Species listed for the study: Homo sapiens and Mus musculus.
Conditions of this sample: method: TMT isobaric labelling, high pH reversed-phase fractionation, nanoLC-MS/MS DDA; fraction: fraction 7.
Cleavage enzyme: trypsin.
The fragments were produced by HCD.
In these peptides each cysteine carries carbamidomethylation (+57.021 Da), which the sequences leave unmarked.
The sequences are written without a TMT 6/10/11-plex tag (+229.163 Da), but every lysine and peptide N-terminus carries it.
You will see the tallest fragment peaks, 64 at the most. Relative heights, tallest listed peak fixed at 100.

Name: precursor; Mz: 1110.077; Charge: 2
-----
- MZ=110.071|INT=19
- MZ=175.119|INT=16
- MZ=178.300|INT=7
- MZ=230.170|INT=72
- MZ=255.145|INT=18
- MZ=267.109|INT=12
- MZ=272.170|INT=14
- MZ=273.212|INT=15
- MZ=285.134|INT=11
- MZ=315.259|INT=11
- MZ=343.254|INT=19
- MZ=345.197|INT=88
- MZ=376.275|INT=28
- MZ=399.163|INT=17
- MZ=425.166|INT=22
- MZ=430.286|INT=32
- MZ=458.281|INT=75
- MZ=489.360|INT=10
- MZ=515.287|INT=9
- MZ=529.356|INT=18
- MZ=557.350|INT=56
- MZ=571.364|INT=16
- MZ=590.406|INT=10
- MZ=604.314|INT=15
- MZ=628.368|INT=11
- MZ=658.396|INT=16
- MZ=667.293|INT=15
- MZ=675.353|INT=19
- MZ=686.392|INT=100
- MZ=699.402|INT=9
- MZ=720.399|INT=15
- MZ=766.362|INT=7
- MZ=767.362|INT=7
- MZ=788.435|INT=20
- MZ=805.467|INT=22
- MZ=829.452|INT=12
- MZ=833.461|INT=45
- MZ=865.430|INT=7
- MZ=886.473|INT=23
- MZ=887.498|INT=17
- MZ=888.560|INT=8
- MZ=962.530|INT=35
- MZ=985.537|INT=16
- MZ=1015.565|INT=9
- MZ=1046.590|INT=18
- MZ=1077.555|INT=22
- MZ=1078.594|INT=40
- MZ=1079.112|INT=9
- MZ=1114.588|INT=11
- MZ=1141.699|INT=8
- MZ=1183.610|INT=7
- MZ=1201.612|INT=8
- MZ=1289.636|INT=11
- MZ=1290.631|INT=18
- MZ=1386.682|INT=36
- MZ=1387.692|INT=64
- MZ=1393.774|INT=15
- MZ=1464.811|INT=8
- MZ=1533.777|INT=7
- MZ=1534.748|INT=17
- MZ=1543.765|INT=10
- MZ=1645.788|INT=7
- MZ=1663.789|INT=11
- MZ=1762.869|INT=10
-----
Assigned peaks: 175.119: y1, 272.170: y2, 720.399: y6, 962.530: y8, 1077.555: y9, 1289.636: y11, 1386.682: y12, 345.197: b1, 458.281: b2, 557.350: b3, 686.392: b4, 833.461: b5, 255.145: y2-NH3, 604.314: y5-NH3, 430.286: a2, 529.356: a3, 658.396: a4, 805.467: a5, 425.166: int. PPDD, 667.293: int. PPDDIE, 230.170: whole tag
Possible peptides: {"DLVEFPPDDIEVVYSPR": "99%"}
Molecular formula: C99[13C]4H156N21[15N]O32; Calculated mass: 2218.1361 Da; Bonds covered: 11 of 16; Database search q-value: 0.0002; Protein's organism: Mus musculus